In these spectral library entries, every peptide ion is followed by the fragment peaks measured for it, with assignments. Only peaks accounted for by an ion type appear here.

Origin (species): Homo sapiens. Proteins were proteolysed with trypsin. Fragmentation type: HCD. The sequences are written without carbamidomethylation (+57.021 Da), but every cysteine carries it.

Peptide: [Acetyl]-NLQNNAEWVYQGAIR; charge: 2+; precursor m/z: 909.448
[1420.697, 999] y12
[707.385, 727] y6
[992.529, 667] y8
[1121.577, 575] y9
[1192.612, 462] y10
[242.150, 451] a2
[1306.656, 399] y11
[1548.755, 374] y13
[252.134, 300] b2-H2O
[806.451, 258] y7
[270.144, 257] b2
[416.261, 218] y4
[544.322, 188] y5
[398.200, 115] b3
Reliability: 0.99